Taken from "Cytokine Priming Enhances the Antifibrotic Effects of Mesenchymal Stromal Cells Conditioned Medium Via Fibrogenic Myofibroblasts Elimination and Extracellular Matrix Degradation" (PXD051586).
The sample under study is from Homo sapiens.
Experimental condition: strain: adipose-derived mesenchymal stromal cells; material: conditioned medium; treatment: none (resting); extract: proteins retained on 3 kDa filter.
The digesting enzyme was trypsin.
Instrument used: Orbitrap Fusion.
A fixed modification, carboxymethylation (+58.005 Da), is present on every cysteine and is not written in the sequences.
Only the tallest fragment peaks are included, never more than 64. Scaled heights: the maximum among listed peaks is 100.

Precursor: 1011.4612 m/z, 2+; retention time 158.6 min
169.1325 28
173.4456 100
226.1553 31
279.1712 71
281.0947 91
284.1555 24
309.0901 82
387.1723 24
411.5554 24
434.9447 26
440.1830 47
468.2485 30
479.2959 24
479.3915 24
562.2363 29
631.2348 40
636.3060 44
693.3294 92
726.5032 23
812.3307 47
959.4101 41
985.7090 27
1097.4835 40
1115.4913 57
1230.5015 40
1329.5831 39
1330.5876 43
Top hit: DIGGPDQEFGVDVGPVCFL
Assignment confidence: 90%
Modifications: only the fixed ones | Chemical formula: C90H132N20O31S | Measured neutral mass: 2020.908 Da | Peptide ends: one end was not made by the enzyme | Order taken from the database: D1-E8, G10-V11, D12-V13, P15-V16, F18-L19
Fragment assignments: 279.1712 (y(2)); 440.1830 (y(3)); 636.3060 (y(5)); 693.3294 (y(6)); 812.3307 (b(8)); 959.4101 (b(9)); 1115.4913 (b(11)); 1329.5831 (b(13)); 1097.4835 (b(11)-H2O); 281.0947 (int. CF-CO); 309.0901 (int. CF); 1330.5876 (b(13) M+1)